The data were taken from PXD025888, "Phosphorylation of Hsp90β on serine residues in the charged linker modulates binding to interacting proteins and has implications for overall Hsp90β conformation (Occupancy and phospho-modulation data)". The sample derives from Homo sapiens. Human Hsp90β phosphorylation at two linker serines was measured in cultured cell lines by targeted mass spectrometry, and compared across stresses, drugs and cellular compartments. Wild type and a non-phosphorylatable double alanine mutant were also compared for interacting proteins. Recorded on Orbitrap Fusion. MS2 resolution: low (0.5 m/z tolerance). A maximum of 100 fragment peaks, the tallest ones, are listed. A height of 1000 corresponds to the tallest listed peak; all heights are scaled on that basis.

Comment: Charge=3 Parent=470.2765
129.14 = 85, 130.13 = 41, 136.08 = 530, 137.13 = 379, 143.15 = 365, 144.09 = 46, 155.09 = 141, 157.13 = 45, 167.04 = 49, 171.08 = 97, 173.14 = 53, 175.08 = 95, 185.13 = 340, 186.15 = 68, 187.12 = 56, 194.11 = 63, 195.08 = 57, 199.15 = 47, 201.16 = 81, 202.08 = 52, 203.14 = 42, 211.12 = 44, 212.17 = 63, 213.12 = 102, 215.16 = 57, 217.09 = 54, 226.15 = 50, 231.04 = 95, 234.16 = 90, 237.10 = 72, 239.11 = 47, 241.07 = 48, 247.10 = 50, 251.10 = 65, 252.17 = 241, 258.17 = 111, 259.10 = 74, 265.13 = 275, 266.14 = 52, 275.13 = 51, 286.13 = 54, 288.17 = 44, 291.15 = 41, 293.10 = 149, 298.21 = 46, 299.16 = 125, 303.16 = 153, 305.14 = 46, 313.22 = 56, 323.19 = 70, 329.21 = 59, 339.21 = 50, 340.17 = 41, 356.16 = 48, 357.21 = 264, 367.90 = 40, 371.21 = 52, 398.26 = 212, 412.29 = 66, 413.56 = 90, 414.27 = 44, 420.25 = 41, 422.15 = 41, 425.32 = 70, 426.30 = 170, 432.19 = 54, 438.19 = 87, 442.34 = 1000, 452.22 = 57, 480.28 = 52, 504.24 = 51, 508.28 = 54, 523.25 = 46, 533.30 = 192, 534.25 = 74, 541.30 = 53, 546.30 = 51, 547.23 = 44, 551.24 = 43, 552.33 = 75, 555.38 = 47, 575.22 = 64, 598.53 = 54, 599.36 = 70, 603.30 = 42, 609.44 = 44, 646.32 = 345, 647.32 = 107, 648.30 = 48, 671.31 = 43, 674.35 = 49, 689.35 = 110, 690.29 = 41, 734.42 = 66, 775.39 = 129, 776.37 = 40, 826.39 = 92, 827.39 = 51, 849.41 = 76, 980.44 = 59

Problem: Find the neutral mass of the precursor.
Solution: Evaluating 3 × (m/z − 1.00728) gives 1407.808 Da.

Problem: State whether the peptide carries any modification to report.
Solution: Yes. Modification(s): a heavy SILAC label on K13.

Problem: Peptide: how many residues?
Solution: Residue count: 13.

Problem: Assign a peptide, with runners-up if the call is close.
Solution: IVSGIIHHTQAPK[Label:13C(6)15N(2)]
Assignment confidence: 0.99

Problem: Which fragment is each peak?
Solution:
y1	155.09
a2	185.13
b2	213.12
y2-H2O	234.16
y2	252.17
y3-H2O	305.14
y3	323.19
b4-H2O	339.21
b4	357.21
b5-H2O	452.22
y5	552.33
y6	689.35
y6 M+1	690.29
y7	826.39
y7 M+1	827.39